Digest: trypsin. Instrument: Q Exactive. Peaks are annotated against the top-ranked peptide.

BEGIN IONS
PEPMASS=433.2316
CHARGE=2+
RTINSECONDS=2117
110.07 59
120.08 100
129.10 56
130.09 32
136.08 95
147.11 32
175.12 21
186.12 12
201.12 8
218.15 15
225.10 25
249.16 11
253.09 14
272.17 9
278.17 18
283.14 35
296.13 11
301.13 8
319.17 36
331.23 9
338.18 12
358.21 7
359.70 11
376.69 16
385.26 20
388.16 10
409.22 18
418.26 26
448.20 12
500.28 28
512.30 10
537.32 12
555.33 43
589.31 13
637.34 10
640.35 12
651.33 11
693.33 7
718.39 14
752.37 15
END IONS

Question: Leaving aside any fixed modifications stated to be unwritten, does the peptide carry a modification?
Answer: Negative.

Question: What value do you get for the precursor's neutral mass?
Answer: It is 864.449 Da, since (m/z − 1.00728) × 2 gives that value.

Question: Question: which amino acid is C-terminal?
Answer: That is lysine (K).

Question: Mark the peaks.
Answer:
| m/z | ion |
|---|---|
| 120.08 | Imm-F |
| 136.08 | Imm-Y |
| 110.07 | Imm-H |
| 129.10 | y1-H2O |
| 555.33 | y5 |
| 283.14 | a2 |
| 147.11 | y1 |
| 130.09 | y1-NH3 |
| 418.26 | y4 |
| 225.10 | internal-HS |
| 278.17 | y5 2+ |
| 409.22 | internal-HSLA |
| 218.15 | y2 |
| 718.39 | y6 |
| 338.18 | internal-HSL |
| 537.32 | y5-H2O |
| 448.20 | b3 |
| 359.70 | y6 2+ |
| 388.16 | internal-YHS |
| 331.23 | y3 |
| 201.12 | y2-NH3 |
| 301.13 | internal-YH |

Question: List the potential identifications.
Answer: FYHSLAK [0.99]

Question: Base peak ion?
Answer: The m/z 120.08 peak is Imm-F, meaning the immonium ion of phenylalanine.

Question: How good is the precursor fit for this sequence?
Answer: Error in ppm: -0.9 (calculated m/z 433.2320).